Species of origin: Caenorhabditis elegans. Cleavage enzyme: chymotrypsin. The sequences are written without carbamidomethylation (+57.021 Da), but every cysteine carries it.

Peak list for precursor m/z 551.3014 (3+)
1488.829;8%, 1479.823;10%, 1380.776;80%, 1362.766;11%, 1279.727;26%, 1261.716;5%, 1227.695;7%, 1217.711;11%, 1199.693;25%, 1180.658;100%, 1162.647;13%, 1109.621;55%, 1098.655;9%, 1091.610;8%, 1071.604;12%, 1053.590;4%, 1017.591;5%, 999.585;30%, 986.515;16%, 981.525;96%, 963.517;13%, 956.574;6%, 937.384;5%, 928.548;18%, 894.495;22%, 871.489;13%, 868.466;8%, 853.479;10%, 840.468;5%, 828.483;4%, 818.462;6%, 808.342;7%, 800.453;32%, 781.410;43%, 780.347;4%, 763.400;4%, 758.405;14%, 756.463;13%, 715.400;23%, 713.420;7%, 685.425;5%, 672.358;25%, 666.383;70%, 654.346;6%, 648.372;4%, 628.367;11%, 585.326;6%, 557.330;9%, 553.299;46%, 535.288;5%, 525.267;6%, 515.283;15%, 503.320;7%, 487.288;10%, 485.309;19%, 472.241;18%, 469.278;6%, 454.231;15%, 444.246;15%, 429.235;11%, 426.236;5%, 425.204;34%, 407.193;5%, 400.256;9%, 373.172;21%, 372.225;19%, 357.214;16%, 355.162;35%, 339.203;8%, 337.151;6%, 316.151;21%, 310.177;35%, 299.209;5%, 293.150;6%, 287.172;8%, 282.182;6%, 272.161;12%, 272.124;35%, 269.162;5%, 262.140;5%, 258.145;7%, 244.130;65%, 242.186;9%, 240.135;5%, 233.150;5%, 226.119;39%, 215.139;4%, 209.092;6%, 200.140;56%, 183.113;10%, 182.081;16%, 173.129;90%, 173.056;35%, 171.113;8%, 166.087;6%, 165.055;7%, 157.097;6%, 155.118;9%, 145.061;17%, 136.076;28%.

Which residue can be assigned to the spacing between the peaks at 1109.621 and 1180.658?
Peak-to-peak difference 71.037; matches alanine (A), residue mass 71.037.

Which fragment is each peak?
136.08 → immonium Y
145.06 → a2
157.10 → internal GV
171.11 → internal VA
173.06 → b2
182.08 → y1
200.14 → internal AK
240.14 → internal GVT-H2O
242.19 → internal LK
244.13 → a3
258.15 → internal GVT
269.16 → internal AKS-H2O
272.12 → b3
272.16 → internal TVA
287.17 → internal AKS
293.15 → y2-NH3
299.21 → internal VAK
310.18 → y2
316.15 → internal SID
355.16 → b4-H2O
357.21 → internal DLK
372.23 → internal KDK
373.17 → b4
400.26 → internal TVAK
407.19 → y3-H2O
425.20 → y3
429.24 → internal SIDL
444.25 → a5
454.23 → b5-H2O
472.24 → b5
485.31 → internal LKDK
525.27 → b6-H2O
535.29 → y4-H2O
553.30 → y4
648.37 → y5-H2O
654.35 → b7-NH3
666.38 → y5
758.41 → b8
763.40 → y6-H2O
781.41 → y6
853.48 → b9-H2O
871.49 → b9
894.50 → y7
963.52 → y8-H2O
981.53 → y8
986.52 → b10
1091.61 → y9-H2O
1109.62 → y9
1162.65 → y10-H2O
1180.66 → y10
1199.69 → a12
1227.70 → b12
1261.72 → y11-H2O
1279.73 → y11
1362.77 → y12-H2O
1380.78 → y12

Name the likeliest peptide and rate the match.
DGVTVAKSIDLKDKY
Reliability: very high

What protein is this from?
Chaperonin homolog Hsp-60, mitochondrial (hsp-60, P50140), residues 67 to 81.

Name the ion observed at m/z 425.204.
At m/z 425.204: y3, corresponding to the last 3 residues (DKY), charge 1+.

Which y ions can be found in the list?
y1, y2, y3, y4, y5, y6, y7, y8, y9, y10, y11 and y12.

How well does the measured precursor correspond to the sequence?
Calculation gives m/z 551.3016, hence an error of -0.3 ppm.